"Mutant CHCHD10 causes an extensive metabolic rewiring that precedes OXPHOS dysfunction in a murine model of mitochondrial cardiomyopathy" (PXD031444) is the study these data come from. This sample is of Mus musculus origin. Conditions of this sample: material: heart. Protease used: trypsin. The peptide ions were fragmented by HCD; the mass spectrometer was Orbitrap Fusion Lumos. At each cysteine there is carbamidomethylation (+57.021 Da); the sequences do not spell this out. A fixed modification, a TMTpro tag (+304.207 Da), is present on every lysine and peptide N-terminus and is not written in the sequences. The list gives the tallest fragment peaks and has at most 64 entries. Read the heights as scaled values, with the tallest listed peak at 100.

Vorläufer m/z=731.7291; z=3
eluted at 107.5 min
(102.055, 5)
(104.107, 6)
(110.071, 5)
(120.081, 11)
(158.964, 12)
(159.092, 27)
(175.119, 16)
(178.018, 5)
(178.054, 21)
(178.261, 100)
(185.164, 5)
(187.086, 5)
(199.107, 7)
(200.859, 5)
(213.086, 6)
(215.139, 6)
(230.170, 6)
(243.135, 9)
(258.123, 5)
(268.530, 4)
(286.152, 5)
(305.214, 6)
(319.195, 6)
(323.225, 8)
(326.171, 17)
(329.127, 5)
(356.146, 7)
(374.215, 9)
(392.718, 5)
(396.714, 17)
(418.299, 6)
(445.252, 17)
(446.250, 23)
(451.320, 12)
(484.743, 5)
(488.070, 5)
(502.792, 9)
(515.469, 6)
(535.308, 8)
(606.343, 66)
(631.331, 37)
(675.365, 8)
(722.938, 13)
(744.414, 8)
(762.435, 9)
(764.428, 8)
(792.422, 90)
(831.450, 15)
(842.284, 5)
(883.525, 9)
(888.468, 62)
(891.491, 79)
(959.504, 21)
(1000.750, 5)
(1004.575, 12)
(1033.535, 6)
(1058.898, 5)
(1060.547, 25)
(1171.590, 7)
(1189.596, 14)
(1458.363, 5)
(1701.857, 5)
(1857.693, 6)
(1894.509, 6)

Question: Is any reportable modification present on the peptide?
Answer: The answer is no.

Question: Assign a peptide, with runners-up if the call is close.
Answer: TEAWVLETAGSLWAAQR (99%)

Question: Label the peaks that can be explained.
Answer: b4 at 792.422, b5 at 891.491, b3 at 606.343, y8 at 888.468, y5 at 631.331, Imm-W at 159.092, y10 at 1060.547, y9 at 959.504, y4 at 445.252, y1 at 175.119, y7 at 831.450, y11 at 1189.596, b6 at 1004.575, LE internal at 243.135, y3 at 374.215, y6 at 744.414, a4 at 764.428, b2 at 535.308, y11-H2O at 1171.590, whole tag at 305.214, LE-CO internal at 215.139, Imm-E at 102.055, y2-NH3 at 286.152, AW internal at 258.123

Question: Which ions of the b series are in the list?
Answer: b2, b3, b4, b5 and b6.

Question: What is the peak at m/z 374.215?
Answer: Ion: y3. m/z: 374.215. Corresponds to the last 3 residues (AQR), charge 1+.

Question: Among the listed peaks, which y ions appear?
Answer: y1, y3, y4, y5, y6, y7, y8, y9, y10 and y11.